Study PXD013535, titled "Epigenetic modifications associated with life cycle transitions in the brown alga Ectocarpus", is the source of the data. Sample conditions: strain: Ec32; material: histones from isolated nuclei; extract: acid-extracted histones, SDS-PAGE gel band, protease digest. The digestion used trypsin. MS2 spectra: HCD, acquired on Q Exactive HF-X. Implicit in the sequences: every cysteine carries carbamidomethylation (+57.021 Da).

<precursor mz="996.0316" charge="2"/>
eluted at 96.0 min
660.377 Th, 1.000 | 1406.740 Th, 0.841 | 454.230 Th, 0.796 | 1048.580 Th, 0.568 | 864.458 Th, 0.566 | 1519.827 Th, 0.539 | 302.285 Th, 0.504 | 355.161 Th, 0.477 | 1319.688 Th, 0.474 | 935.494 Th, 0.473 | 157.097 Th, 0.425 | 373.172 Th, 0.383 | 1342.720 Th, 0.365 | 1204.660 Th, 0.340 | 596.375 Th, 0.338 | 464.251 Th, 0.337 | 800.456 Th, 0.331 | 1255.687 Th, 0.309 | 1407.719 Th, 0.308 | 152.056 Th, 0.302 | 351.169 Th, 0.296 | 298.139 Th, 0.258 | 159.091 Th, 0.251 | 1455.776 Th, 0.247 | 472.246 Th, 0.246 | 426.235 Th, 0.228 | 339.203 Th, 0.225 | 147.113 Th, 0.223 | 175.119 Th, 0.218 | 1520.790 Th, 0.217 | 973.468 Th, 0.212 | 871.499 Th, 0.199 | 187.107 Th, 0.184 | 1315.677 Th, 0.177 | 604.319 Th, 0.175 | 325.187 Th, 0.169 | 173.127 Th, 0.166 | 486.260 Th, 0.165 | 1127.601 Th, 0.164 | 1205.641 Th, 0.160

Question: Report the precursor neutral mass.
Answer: M = (m/z − 1.00728) × 2 = 1990.049 Da.

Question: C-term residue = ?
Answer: Lysine, symbol K.

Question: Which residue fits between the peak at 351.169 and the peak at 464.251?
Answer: The peaks are 113.082 apart, matching leucine or isoleucine (L/I) with residue mass 113.084.

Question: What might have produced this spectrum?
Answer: GVESVLSN[+0.9840]GVLAGFPVLGM[+15.9949]K
Reliability: very likely

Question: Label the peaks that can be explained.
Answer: 147.11 (y1), 157.10 (b2), 187.11 (internal-SV), 351.17 (y3), 355.16 (b4-18), 373.17 (b4), 454.23 (b5-18), 464.25 (y4), 472.25 (b5), 596.38 (y6-64), 660.38 (y6), 864.46 (y8), 871.50 (y9-64), 935.49 (y9), 1048.58 (y10), 1127.60 (b12), 1204.66 (y12), 1319.69 (y13), 1406.74 (y14), 1519.83 (y15)